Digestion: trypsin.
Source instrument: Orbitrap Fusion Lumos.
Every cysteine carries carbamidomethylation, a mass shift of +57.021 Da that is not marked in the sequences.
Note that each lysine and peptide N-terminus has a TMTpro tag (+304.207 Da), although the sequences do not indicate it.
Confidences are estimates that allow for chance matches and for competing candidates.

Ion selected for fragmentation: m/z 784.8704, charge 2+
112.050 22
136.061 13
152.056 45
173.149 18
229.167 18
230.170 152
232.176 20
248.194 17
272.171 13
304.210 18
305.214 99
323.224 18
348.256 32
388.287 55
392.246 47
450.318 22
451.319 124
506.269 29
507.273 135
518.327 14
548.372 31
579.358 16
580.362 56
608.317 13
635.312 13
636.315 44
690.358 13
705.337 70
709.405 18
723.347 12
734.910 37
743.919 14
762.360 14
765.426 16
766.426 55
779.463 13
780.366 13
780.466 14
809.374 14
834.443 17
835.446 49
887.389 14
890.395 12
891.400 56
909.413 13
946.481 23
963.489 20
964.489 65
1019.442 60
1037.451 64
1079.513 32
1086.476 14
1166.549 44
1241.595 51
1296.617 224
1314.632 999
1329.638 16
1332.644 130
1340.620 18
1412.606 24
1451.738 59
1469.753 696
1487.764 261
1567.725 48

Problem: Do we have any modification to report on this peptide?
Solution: Yes. On the peptide: phosphorylation on S4.

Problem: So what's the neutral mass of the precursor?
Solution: Taking the proton mass 1.00728 off the m/z and then multiplying by 2 gives 1567.726 Da.

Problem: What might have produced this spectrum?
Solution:
1. SDES[Phospho]GEEK [near certain]

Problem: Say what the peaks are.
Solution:
| m/z | ion |
|---|---|
| 507.273 | b(2) |
| 451.319 | y(1) |
| 305.214 | cleaved tag |
| 705.337 | b(4)-98 |
| 964.489 | y(6)-98 |
| 580.362 | y(2) |
| 891.400 | b(6)-98 |
| 766.426 | y(4) |
| 835.446 | y(5)-98 |
| 392.246 | b(1) |
| 636.315 | b(3) |
| 1079.513 | y(7)-98 |
| 709.405 | y(3) |
| 762.360 | b(5)-98 |
| 608.317 | a(3) |